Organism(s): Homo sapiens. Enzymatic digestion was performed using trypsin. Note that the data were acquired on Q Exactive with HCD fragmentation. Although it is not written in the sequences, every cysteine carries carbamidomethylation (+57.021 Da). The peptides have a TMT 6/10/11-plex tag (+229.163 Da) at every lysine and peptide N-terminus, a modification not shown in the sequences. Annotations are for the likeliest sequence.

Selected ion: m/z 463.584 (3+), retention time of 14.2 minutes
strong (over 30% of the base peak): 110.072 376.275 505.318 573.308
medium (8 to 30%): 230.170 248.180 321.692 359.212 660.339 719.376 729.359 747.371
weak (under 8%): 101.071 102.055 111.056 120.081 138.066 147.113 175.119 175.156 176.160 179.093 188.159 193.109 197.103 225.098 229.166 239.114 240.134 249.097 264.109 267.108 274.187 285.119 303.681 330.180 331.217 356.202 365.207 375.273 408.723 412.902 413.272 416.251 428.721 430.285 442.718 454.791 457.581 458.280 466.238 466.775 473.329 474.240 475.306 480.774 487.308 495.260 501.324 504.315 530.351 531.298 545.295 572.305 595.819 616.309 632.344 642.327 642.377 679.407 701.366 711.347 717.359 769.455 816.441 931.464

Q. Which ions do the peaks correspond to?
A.
m/z 376.275: y1 +K
m/z 505.318: y2 +E
m/z 642.377: y3 +H
m/z 321.692: y3++
m/z 365.207: y4++ +S
m/z 816.441: y5 +S
m/z 408.723: y5++
m/z 931.464: y6 +D
m/z 466.238: y6++
m/z 359.212: b1 +E
m/z 458.280: b2 +V
m/z 573.308: b3 +D
m/z 660.339: b4 +S
m/z 747.371: b5 +S
m/z 442.718: b6++ +H
m/z 487.308: y2-H2O
m/z 356.202: y4-H2O++
m/z 642.327: b4-H2O
m/z 729.359: b5-H2O
m/z 331.217: a1
m/z 430.285: a2
m/z 632.344: a4
m/z 719.376: a5
m/z 457.581: prec-H2O+++
m/z 197.103: int SH-CO
m/z 225.098: int SH
m/z 239.114: int HE-CO
m/z 249.097: int HE-H2O
m/z 267.108: int HE
m/z 102.055: imm E
m/z 110.072: imm H
m/z 230.170: cleaved tag

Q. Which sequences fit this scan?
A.
#1 EVDSSHEK (prob. 0.99)

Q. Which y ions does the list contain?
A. y1, y2, y3, y4, y5 and y6.

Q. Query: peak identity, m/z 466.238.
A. What appears at m/z 466.238 is y6++, namely the last 6 residues (DSSHEK), charge 2+.

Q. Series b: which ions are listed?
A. b1, b2, b3, b4, b5 and b6.